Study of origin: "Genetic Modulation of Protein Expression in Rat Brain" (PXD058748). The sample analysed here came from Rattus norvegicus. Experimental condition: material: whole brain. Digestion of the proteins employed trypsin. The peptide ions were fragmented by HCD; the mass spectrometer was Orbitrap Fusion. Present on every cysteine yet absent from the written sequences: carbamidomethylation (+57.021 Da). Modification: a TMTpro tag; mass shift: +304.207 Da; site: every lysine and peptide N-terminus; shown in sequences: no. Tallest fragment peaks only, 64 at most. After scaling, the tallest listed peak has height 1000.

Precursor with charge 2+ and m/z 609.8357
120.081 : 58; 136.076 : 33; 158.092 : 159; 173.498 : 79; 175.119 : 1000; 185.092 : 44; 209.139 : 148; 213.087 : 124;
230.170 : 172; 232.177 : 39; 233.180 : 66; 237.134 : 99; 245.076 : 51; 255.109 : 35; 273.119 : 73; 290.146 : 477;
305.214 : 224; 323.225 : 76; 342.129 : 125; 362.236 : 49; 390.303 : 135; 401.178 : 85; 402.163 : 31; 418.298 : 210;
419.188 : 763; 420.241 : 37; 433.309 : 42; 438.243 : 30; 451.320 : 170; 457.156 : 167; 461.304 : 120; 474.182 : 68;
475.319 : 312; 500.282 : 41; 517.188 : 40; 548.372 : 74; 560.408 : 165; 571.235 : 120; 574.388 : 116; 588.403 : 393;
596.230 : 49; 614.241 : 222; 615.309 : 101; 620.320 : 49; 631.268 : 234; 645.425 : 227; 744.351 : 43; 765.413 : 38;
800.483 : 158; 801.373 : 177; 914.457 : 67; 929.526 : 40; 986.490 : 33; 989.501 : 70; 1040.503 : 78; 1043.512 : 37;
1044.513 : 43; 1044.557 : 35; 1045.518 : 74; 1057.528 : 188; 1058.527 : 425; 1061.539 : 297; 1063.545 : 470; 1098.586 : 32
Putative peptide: LGLPDEDR
Probability correct: 0.99
Runners-up: none close
Modified residues: only the fixed ones
Mass error: -0.7 ppm
Matched intensity: 58%
Cleavages seen: 6 of 7
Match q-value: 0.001
Source protein: Chloride channel CLIC-like protein 1 (Clcc1, Q9WU61)
Position in protein: 111-118
Species: Rattus norvegicus
Observed mass: 1217.657 Da
What each peak is: 158.092 (y1-NH3), 175.119 (y1), 185.092 (int PD-CO), 213.087 (int PD), 245.076 (int DE), 273.119 (y2-NH3), 290.146 (y2), 305.214 (intact tag), 342.129 (int PDE), 390.303 (a1), 401.178 (y3-H2O), 402.163 (y3-NH3), 418.298 (b1), 419.188 (y3), 457.156 (int PDED), 475.319 (b2), 517.188 (y4-NH3), 560.408 (a3), 588.403 (b3), 614.241 (y5-NH3), 631.268 (y5), 744.351 (y6), 800.483 (b5), 801.373 (y7), 929.526 (b6), 1044.557 (b7)